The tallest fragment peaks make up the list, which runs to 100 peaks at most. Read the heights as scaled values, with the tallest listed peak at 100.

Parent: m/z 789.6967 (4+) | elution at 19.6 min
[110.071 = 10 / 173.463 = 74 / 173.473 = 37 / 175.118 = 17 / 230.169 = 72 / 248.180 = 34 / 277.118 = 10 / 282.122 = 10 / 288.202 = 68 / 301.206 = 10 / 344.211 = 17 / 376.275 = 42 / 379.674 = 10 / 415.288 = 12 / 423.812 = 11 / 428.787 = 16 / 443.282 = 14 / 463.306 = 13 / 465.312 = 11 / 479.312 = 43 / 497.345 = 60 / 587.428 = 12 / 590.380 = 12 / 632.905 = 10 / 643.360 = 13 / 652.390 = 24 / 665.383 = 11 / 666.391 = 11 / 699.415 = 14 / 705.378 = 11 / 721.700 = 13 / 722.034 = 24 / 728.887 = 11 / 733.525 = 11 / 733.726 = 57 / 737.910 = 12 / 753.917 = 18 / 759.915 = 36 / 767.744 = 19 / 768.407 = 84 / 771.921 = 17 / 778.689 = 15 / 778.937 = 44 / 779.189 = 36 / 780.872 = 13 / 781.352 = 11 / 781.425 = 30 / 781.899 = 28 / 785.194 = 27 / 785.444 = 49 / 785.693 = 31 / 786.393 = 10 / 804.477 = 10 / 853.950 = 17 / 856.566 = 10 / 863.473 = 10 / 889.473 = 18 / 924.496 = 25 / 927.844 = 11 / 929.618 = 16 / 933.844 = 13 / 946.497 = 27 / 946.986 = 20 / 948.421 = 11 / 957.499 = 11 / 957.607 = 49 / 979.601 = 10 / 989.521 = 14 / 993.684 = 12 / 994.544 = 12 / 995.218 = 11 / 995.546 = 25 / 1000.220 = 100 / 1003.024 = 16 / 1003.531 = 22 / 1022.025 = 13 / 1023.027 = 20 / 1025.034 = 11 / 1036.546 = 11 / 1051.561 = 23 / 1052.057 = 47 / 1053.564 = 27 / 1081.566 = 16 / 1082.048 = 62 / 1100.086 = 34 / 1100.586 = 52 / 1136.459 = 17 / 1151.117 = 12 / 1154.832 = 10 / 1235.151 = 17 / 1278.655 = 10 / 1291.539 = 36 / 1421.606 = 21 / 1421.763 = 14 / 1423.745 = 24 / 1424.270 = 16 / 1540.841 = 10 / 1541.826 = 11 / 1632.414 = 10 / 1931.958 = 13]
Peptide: (tmt)-K(tmt)TPATPPINASSSDEADFIK(tmt)K(tmt) and a sodium ion in place of a proton (+21.982 Da), position not fixed by the fragments (strong)
Protein: ATP synthase subunit K, mitochondrial (CTHT_0036790, G0S7L8)
Assigned peaks: {"376.275": "y1", "733.525": "y2", "423.812": "y3++", "993.684": "y4", "497.345": "y4++", "590.380": "y6++", "853.950": "y11++", "889.473": "y12++", "946.497": "y13++", "1003.024": "y14++", "1051.561": "y15++", "1100.086": "y16++", "733.726": "y16+++", "587.428": "b1", "856.566": "b4", "428.787": "b4++", "957.607": "b5", "479.312": "b5++", "632.905": "b8++", "924.496": "b14++", "1082.048": "b17++", "929.618": "a5", "785.194": "p-H2O++++", "785.444": "p-NH3++++", "230.169": "cleaved tag", "785.693": "p-NH3++++ iso1", "1003.531": "y14++ iso1", "1052.057": "y15++ iso1", "1100.586": "y16++ iso1"}

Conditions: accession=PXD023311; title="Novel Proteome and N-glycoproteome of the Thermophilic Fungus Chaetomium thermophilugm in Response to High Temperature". The sample was taken from Thermochaetoides thermophila. Conditions of this sample: strain: CGMCC 3.17990; material: mycelium; medium: CCM medium; time: 3 days growth; temperature: 30, 50 and 55 °C mixed in one TMT set; fraction: 7. Protease: trypsin. Spectra from Q Exactive Plus, fragmentation method HCD.